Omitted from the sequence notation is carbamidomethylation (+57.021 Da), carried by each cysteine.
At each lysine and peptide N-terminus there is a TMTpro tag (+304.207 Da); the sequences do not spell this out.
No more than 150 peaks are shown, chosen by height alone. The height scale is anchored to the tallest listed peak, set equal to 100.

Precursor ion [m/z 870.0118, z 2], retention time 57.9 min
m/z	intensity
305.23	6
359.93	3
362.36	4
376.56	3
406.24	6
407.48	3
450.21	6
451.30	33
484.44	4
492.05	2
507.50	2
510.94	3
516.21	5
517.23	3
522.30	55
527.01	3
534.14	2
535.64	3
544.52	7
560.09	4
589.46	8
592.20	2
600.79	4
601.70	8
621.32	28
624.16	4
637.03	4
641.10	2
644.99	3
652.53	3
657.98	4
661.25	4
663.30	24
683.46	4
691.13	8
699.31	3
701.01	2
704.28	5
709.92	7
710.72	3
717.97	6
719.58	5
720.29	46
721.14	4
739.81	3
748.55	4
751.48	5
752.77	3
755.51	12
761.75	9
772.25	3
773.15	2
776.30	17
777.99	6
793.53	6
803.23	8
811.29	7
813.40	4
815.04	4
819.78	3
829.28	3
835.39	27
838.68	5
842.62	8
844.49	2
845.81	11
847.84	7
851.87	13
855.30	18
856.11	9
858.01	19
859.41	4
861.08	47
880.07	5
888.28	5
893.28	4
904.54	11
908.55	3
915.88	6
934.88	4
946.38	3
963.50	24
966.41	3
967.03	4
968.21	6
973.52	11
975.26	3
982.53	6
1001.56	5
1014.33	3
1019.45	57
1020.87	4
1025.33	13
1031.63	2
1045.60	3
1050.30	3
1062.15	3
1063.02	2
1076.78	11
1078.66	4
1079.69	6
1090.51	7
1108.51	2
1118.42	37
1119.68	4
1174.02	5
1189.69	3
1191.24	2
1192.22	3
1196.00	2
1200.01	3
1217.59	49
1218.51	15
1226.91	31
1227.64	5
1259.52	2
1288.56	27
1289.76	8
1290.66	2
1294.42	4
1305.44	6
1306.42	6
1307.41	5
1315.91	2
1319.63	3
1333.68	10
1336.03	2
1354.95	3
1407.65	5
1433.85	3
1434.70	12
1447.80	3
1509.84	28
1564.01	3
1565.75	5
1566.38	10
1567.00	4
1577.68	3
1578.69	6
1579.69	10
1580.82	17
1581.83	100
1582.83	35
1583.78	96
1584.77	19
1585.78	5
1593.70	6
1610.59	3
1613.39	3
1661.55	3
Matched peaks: 406.24 [b1]; 451.30 [y1]; 516.21 [b2-H2O]; 522.30 [y2]; 534.14 [b2]; 621.32 [y3]; 663.30 [b3]; 720.29 [y4]; 721.14 [y4 13C]; 776.30 [b4]; 835.39 [y5]; 861.08 [precursor-H2O^2+]; 904.54 [b5]; 963.50 [y6]; 1019.45 [b6]; 1076.78 [y7]; 1118.42 [b7]; 1217.59 [b8]; 1218.51 [b8 13C]; 1288.56 [b9]; 1333.68 [y9]
Assignment: TQELQDVVAK 99%
PTMs: only the fixed ones
Molecular formula: C64[13C]14H133N15[15N]4O24
Monoisotopic mass: 1738.0122 Da
Error: -1.8 ppm
Matched intensity: 37%
Cleavage: one end was not made by the enzyme
Order not fixed by the main ion series: none

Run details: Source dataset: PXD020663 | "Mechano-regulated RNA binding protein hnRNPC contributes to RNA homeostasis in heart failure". This sample is of Homo sapiens origin. The protein sample was treated with trypsin for digestion. Fragmentation was carried out by CID, with Orbitrap Fusion Lumos as the instrument. Low-resolution MS/MS; allow 0.5 m/z on fragment masses.